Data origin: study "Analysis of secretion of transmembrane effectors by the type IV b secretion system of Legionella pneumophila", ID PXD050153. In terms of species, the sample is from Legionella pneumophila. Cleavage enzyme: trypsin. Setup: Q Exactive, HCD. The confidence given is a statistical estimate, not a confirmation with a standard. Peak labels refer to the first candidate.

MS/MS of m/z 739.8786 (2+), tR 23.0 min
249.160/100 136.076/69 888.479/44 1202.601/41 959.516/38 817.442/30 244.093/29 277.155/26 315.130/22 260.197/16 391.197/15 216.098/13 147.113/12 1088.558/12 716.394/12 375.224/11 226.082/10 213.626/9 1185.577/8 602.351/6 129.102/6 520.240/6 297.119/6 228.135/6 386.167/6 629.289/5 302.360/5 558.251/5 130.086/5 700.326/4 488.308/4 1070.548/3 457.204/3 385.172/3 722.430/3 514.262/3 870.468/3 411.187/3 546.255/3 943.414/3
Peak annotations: 147.113 (y1 +K), 260.197 (y2 +I), 375.224 (y3 +D), 488.308 (y4 +L), 602.351 (y5 +N), 716.394 (y6 +N), 817.442 (y7 +T), 888.479 (y8 +A), 959.516 (y9 +A), 1088.558 (y10 +E), 1202.601 (y11 +N), 277.155 (b2 +YI), 391.197 (b3 +N), 520.240 (b4 +E), 129.102 (y1-H2O), 130.086 (y1-NH3), 870.468 (y8-H2O), 1070.548 (y10-H2O), 1185.577 (y11-NH3), 249.160 (a2), 216.098 (internal TN), 226.082 (internal NE-H2O), 228.135 (internal IN), 244.093 (internal NE), 297.119 (internal NEA-H2O), 315.130 (internal NEA), 386.167 (internal NEAA), 457.204 (internal NNLD), 136.076 (imm. Y)
Sequences that fit:
1) YINEAATNNLDIK - 99%
Modified residues: none
Elemental formula: C64H103N17O23
Precursor error: +0.9 ppm
Bonds covered: 11 of 12
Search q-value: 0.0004
Precursor neutral mass: 1477.743 Da
Residues whose order the peaks leave open: Y1-I2